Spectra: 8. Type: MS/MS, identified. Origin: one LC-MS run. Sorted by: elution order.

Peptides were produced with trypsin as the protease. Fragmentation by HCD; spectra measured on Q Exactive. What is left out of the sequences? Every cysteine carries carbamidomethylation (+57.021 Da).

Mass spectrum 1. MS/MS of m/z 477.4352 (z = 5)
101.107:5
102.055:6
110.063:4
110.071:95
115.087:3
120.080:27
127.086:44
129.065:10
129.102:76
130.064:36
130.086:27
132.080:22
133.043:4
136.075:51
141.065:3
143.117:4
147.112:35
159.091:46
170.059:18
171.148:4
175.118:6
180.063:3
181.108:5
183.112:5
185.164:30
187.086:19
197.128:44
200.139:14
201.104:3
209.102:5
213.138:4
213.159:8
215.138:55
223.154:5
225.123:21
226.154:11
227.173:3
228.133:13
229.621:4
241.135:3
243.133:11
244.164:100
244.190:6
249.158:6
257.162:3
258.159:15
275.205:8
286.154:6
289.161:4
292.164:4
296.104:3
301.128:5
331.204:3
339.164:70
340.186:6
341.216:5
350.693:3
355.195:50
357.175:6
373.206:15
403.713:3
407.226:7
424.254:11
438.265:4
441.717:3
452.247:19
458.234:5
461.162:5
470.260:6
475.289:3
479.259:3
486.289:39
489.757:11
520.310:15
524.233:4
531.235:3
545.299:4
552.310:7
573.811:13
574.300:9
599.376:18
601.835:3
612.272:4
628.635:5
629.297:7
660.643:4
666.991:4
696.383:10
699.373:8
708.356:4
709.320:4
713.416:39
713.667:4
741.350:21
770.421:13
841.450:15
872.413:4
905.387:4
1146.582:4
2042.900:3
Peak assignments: y1+ 147.112 | y2+ 275.205 | y3+ 438.265 | y5+ 552.310 | y6+ 699.373 | y7+ 770.421 | y8+ 841.450 | y9++ 489.757 | y11+ 1146.582 | b2+ 286.154 | y1-H2O+ 129.102 | y1-NH3+ 130.086 | a2+ 258.159 | K immonium 101.107 | H immonium 110.071 | F immonium 120.080 | C(cam) immonium 133.043 | Y immonium 136.075 | W immonium 159.091
Candidate: VWTNCYHIYPAHAAFGGYKK (confidence 98%)
Share of listed intensity explained: 31%

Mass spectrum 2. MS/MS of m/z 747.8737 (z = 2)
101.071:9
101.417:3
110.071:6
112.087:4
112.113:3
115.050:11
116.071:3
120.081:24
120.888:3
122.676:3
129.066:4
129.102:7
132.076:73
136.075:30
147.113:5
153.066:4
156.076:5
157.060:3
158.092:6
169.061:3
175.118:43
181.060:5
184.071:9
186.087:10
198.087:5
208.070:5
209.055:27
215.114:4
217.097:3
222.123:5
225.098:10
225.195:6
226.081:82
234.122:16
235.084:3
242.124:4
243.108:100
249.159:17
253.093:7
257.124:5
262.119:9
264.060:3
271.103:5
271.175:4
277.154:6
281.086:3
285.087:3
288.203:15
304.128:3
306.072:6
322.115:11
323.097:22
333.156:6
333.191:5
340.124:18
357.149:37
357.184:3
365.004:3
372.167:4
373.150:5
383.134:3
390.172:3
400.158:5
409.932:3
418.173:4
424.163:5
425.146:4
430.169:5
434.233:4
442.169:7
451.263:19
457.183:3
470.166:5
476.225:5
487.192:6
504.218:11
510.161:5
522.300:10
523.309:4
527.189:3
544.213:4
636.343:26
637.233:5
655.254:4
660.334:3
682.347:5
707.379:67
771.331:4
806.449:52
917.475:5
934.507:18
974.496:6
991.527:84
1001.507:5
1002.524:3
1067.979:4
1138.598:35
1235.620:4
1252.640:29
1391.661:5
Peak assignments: y1+ 175.118 | y2+ 288.203 | y3+ 451.263 | y4+ 522.300 | y5+ 636.343 | y6+ 707.379 | y7+ 806.449 | y8+ 934.507 | y9+ 991.527 | y10+ 1138.598 | y11+ 1252.640 | b2+ 243.108 | b3+ 357.149 | b4+ 504.218 | y1-NH3+ 158.092 | y2-NH3+ 271.175 | y3-NH3+ 434.233 | y8-NH3+ 917.475 | y9-NH3+ 974.496 | y11-NH3+ 1235.620 | b2-H2O+ 225.098 | b2-NH3+ 226.081 | b3-NH3+ 340.124 | b4-NH3+ 487.192 | b5-NH3+ 544.213 | b7-NH3+ 771.331 | a2+ 215.114 | a4+ 476.225 | int GQ 186.087 | int NF-CO 234.122 | int YI-CO 249.159 | int ANA 257.124 | int NF 262.119 | int YI 277.154 | int FGQ 333.156 | int QNF 390.172 | Q immonium 101.071 | R-NH3 immonium 112.087 | F immonium 120.081 | Y immonium 136.075
Candidate: NQNFGQVANAYIR (confidence 99%)
Share of listed intensity explained: 69%

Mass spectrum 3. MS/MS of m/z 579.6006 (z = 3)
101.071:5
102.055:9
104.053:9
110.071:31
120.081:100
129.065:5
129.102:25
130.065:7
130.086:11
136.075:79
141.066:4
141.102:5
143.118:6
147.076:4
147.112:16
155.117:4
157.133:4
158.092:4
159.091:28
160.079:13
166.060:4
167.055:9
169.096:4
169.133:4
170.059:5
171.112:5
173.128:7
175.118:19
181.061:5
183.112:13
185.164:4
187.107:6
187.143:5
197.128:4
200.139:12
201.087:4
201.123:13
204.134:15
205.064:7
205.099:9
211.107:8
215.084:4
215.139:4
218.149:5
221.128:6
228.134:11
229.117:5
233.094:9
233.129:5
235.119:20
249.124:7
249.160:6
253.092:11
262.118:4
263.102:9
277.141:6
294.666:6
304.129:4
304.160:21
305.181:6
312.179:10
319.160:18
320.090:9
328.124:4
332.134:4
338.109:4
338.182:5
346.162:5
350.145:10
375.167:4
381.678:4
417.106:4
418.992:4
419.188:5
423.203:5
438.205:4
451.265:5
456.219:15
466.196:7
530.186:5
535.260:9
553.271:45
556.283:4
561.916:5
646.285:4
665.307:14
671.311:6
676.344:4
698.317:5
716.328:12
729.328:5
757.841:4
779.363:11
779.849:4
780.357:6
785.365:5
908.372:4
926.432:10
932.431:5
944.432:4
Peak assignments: y1+ 147.112 | y2+ 204.134 | y3+ 319.160 | y4+ 456.219 | y5+ 553.271 | y5++ 277.141 | y6+ 716.328 | y8+ 944.432 | b2+ 228.134 | b3+ 375.167 | b6+ 646.285 | b8+ 908.372 | y1-H2O+ 129.102 | y1-NH3+ 130.086 | y2-NH3+ 187.107 | y4-H2O+ 438.205 | y5-H2O+ 535.260 | y6-H2O+ 698.317 | y8-H2O+ 926.432 | b2-NH3+ 211.107 | b5-NH3+ 530.186 | a2+ 200.139 | int DI-CO 201.123 | int M(+15.99)G 205.064 | int DI 229.117 | int PH 235.119 | int HD 253.092 | int FD 263.102 | int M(+15.99)GD 320.090 | int PHD 350.145 | int GDVF 419.188 | M immonium 104.053 | H immonium 110.071 | F immonium 120.081 | Y immonium 136.075
Candidate: LNM(+15.99)GDVFDIYPHDGK (confidence 99%)
Share of listed intensity explained: 57%

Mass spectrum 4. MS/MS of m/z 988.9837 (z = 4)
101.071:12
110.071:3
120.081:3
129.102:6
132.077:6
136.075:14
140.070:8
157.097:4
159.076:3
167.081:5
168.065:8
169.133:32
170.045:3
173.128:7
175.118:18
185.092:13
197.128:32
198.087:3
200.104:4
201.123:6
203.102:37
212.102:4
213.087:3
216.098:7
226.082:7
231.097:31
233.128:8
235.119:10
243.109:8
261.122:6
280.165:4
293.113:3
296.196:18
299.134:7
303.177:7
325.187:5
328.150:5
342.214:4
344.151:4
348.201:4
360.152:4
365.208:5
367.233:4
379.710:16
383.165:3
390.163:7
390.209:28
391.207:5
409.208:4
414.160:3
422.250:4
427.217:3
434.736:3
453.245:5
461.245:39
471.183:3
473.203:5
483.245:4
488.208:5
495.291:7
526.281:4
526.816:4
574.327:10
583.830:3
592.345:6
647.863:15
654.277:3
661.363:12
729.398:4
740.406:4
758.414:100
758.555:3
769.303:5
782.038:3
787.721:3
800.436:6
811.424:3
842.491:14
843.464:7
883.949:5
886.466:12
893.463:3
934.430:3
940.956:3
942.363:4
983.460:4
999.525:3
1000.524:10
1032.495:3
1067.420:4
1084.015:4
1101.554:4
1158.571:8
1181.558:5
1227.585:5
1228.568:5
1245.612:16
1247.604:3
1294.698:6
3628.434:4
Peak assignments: y1+ 175.118 | y2+ 303.177 | y3+ 390.209 | y4+ 461.245 | y5+ 574.327 | y6+ 661.363 | y7+ 758.414 | y7++ 379.710 | y8+ 886.466 | y9+ 1000.524 | y10+ 1101.554 | y11+ 1158.571 | y12+ 1245.612 | b2+ 231.097 | b3+ 328.150 | b4+ 427.217 | b5+ 526.281 | y7-H2O+ 740.406 | y8-H2O++ 434.736 | b2-H2O+ 213.087 | b4-H2O+ 409.208 | b21-H2O++ 1181.558 | a2+ 203.102 | int PS-CO 157.097 | int GT 159.076 | int PS-H2O 167.081 | int PV-CO 169.133 | int TV-CO 173.128 | int PS 185.092 | int PV 197.128 | int SQ-H2O 198.087 | int AQ 200.104 | int TV 201.123 | int SQ 216.098 | int PY-CO 233.128 | int PH 235.119 | int NQ 243.109 | int PY 261.122 | int YE 293.113 | int PVV 296.196 | int PIN 325.187 | int PHI 348.201 | int SGTN 360.152 | int PVVA 367.233 | int PYE 390.163 | int PINQ 453.245 | int PVVAQ 495.291 | int PVVAQP 592.345 | int PYETY 654.277 | int PYETYD 769.303 | Q immonium 101.071 | H immonium 110.071 | Y immonium 136.075
Candidate: TEPVVAQPHIPINQPYETYDSQTVSGTNQPSIASQR (confidence 90%)
Share of listed intensity explained: 74%

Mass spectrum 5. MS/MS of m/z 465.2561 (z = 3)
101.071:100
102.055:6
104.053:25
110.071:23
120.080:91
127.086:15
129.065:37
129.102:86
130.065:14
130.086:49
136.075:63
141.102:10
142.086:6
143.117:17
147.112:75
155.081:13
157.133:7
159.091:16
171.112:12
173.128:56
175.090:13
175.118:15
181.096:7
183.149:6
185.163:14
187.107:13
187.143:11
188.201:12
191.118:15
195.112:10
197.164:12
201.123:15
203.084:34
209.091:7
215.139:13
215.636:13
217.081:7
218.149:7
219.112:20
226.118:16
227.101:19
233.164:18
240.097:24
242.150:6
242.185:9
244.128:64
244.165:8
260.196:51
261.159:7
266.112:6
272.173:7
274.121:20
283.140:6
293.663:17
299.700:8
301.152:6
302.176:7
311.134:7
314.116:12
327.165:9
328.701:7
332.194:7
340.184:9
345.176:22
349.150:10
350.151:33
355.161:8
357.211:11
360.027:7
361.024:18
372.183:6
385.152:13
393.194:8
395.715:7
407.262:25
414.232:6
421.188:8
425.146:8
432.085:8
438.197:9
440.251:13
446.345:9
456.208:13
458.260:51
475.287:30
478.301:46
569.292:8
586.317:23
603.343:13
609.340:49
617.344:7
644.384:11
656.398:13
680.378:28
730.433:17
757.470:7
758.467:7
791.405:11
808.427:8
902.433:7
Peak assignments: y1+ 147.112 | y2+ 260.196 | y3+ 407.262 | y4+ 478.301 | y5+ 609.340 | y6+ 680.378 | b2+ 244.128 | b3+ 345.176 | b4+ 458.260 | b5+ 586.317 | b5++ 293.663 | y1-H2O+ 129.102 | y1-NH3+ 130.086 | y2-H2O+ 242.185 | y7-NH3+ 791.405 | b2-H2O+ 226.118 | b2-NH3+ 227.101 | b3-H2O+ 327.165 | b4-H2O+ 440.251 | b5-NH3+ 569.292 | int AMA 274.121 | int AFL 332.194 | int MAF 350.151 | int AMAF 421.188 | Q immonium 101.071 | M immonium 104.053 | F immonium 120.080
Candidate: KDTLQQAMAFLK (confidence 99%)
Share of listed intensity explained: 50%

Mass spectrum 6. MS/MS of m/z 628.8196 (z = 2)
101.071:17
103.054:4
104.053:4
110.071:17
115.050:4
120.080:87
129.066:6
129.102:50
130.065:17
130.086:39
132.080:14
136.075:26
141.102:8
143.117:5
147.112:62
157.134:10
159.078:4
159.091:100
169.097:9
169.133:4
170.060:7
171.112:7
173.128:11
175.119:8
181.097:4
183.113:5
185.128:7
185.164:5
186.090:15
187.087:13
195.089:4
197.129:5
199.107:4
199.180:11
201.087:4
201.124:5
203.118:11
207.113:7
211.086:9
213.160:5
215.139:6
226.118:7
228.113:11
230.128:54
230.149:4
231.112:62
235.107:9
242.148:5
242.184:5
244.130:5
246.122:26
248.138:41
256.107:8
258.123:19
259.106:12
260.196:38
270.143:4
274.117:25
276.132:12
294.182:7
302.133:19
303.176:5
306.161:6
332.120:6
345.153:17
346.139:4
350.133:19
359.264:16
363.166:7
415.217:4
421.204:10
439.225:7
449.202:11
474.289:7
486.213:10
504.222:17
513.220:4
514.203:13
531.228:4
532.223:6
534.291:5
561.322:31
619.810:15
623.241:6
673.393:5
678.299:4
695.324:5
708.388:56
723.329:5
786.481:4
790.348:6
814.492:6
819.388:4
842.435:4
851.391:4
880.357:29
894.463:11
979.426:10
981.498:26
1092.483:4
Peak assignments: y1+ 147.112 | y2+ 260.196 | y3+ 359.264 | y4+ 474.289 | y5+ 561.322 | y6+ 708.388 | y7+ 894.463 | y8+ 981.498 | b2+ 276.132 | b3+ 363.166 | y1-H2O+ 129.102 | y1-NH3+ 130.086 | y2-H2O+ 242.184 | y7-NH3++ 439.225 | b2-H2O+ 258.123 | b2-NH3+ 259.106 | b3-H2O+ 345.153 | b3-NH3+ 346.139 | b4-H2O+ 531.228 | b5-H2O+ 678.299 | b7-H2O+ 880.357 | b8-H2O+ 979.426 | a1+ 101.071 | a2+ 248.138 | parent-H2O++ 619.810 | int VL-CO 185.164 | int FS-CO 207.113 | int VL 213.160 | int FS 235.107 | int SW-CO 246.122 | int SW-H2O 256.107 | int SW 274.117 | int SDV 302.133 | int FSD-H2O 332.120 | int FSD 350.133 | int SDVL 415.217 | int FSDV 449.202 | F immonium 120.080 | W immonium 159.091
Candidate: QFSWFSDVLK (confidence 99%)
Share of listed intensity explained: 61%

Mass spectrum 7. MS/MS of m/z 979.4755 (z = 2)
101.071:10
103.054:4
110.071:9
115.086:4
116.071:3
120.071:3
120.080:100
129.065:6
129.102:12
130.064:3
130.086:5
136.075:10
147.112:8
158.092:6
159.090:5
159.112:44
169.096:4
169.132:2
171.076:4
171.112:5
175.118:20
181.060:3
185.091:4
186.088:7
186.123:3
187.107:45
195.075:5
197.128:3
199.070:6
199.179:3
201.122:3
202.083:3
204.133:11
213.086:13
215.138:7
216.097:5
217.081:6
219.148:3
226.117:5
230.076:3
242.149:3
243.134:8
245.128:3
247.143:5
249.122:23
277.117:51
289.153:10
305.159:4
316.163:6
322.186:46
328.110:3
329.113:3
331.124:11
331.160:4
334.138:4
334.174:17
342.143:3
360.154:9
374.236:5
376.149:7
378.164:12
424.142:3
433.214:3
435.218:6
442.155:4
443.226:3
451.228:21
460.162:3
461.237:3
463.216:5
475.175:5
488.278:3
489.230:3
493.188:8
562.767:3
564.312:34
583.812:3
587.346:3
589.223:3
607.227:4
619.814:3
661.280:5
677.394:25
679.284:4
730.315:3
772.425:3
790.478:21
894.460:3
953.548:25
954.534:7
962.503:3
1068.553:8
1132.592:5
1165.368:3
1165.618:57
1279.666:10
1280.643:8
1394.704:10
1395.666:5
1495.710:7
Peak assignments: y1+ 175.118 | y2+ 322.186 | y3+ 451.228 | y4+ 564.312 | y5+ 677.394 | y6+ 790.478 | y7+ 953.548 | y9+ 1165.618 | y10+ 1279.666 | b2+ 187.107 | b3+ 334.174 | b4+ 463.216 | b6+ 679.284 | y1-NH3+ 158.092 | y2-NH3+ 305.159 | y3-H2O+ 433.214 | b2-H2O+ 169.096 | b3-H2O+ 316.163 | b6-H2O+ 661.280 | a2+ 159.112 | a4+ 435.218 | int PD-CO 185.091 | int TD-H2O 199.070 | int DN-CO 202.083 | int PD 213.086 | int LE-CO 215.138 | int TD 217.081 | int VF-CO 219.148 | int DN 230.076 | int LE 243.134 | int VF 247.143 | int FE-CO 249.122 | int FE 277.117 | int TDN 331.124 | int FET-H2O 360.154 | int PDY 376.149 | int FET 378.164 | int DNPD 442.155 | int ETDN 460.162 | int PDYL 489.230 | int FETD 493.188 | F immonium 120.080 | Y immonium 136.075
Candidate: SVFETDNPDYLILEFR (confidence 99%)
Share of listed intensity explained: 73%

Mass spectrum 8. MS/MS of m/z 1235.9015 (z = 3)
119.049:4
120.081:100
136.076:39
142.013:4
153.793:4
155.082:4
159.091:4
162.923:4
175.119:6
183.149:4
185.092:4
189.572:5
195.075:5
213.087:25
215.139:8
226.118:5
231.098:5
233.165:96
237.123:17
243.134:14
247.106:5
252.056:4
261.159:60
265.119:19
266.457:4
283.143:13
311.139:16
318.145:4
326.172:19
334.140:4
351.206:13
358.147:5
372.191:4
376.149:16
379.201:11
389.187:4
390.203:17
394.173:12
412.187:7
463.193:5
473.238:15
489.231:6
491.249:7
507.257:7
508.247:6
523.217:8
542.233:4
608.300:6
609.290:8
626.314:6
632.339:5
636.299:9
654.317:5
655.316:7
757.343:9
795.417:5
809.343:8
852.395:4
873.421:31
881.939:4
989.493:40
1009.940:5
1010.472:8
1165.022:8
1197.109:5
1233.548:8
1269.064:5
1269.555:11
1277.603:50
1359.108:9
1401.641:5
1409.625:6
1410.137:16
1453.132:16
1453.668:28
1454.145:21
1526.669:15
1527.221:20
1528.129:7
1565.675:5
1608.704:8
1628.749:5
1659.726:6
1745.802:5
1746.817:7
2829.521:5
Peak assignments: y1+ 175.119 | y5+ 632.339 | y6+ 795.417 | y8+ 989.493 | y10+ 1233.548 | y15+ 1745.802 | y15++ 873.421 | y20++ 1165.022 | y23++ 1277.603 | y25++ 1409.625 | y27++ 1526.669 | b2+ 261.159 | b3+ 390.203 | b4+ 491.249 | b5+ 654.317 | b24++ 1359.108 | y23-NH3++ 1269.064 | b3-H2O+ 372.191 | b4-H2O+ 473.238 | b5-H2O+ 636.299 | a2+ 233.165 | a5+ 626.314 | int PG 155.082 | int ET-H2O 213.087 | int IT 215.139 | int PGA 226.118 | int ET 231.098 | int TY-CO 237.123 | int LE 243.134 | int TY-H2O 247.106 | int TY 265.119 | int YF-CO 283.143 | int YF 311.139 | int YPG 318.145 | int TYF-H2O 394.173 | int TYF 412.187 | F immonium 120.081 | Y immonium 136.076 | W immonium 159.091 | y23-NH3++ M+1 1269.555 | y25++ M+1 1410.137 | y15+ M+1 1746.817
Candidate: FLETYFSTYPGAYFTGDGALRDEDGHYWITGR (confidence 90%)
Share of listed intensity explained: 69%